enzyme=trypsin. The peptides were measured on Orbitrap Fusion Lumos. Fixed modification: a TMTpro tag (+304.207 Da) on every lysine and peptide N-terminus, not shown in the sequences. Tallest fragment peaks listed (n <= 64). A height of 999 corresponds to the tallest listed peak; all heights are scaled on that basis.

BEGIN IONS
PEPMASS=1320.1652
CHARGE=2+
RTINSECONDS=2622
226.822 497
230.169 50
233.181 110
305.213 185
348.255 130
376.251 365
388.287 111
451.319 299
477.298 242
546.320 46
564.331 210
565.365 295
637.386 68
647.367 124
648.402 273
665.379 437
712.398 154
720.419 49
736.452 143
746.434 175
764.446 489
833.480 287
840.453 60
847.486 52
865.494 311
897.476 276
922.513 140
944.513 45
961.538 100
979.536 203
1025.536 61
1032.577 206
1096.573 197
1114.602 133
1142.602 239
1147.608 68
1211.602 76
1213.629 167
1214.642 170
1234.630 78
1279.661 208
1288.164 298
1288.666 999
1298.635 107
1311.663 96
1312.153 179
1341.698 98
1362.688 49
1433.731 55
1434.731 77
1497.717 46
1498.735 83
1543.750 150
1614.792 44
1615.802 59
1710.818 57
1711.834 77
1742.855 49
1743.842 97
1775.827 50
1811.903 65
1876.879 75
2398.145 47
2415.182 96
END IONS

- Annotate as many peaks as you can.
  764.446 is b5, 665.379 is b4, 376.251 is b1, 865.494 is b6, 451.319 is y1, 1288.164 is parent-CH4SO++, 565.365 is y2, 833.480 is y5-CH4SO, 897.476 is y5, 648.402 is y3-CH4SO, 477.298 is b2, 1142.602 is b9, 564.331 is b3, 1032.577 is y7-CH4SO, 979.536 is b8, 1096.573 is y7, 305.213 is intact tag, 1312.153 is parent-NH3++ isotope, 746.434 is b5-H2O, 1214.642 is b10 isotope, 1213.629 is b10, 712.398 is y3, 1543.750 is b13, 736.452 is a5, 922.513 is b7, 1114.602 is a9, 348.255 is a1, 647.367 is b4-H2O, 1298.635 is y9, 961.538 is y6-CH4SO, 1341.698 is b11, 1311.663 is parent-NH3++, 1234.630 is y9-CH4SO, 1434.731 is y11-CH4SO isotope, 1211.602 is y8, 637.386 is a4, 1147.608 is y8-CH4SO, 1025.536 is y6, 840.453 is y4, 1615.802 is b14 isotope, 1433.731 is y11-CH4SO, 847.486 is b6-H2O, 1362.688 is y10-CH4SO, 1742.855 is b15, 546.320 is b3-H2O, 1497.717 is y11, 1614.792 is b14

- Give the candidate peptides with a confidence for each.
  ATSTVTGGYAQSDAQGQM(ox)NK
ID confidence: 99%

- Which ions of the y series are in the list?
  y1, y2, y3, y4, y5, y6, y7, y8, y9 and y11.

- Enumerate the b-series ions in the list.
  b1, b2, b3, b4, b5, b6, b7, b8, b9, b10, b11, b13, b14 and b15.